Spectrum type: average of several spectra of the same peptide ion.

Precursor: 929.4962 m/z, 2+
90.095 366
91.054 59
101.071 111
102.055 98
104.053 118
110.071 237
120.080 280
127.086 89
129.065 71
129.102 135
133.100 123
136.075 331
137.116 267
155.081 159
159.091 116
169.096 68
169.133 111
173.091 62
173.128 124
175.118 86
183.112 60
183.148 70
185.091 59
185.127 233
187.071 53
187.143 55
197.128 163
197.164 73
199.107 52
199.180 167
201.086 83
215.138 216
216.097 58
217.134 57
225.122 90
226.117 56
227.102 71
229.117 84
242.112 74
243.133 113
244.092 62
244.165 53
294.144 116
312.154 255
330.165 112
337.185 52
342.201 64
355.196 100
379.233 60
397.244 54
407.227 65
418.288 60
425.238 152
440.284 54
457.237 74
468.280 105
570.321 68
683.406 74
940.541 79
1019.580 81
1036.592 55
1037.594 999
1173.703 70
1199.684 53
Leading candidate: EISLM[Carbamyl]K[Carbamyl]PGSLLINASR[Carbamyl]
Est. probability: 0.60
What each peak is:
- b3-H2O, 312.154
- a2, 215.138
- b4-H2O, 425.238
- imm. M, 104.053
- b2, 243.133
- b3, 330.165
- a1, 102.055
- b2-H2O, 225.122

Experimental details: Species sampled: Escherichia coli. MS2 fragmentation method: HCD.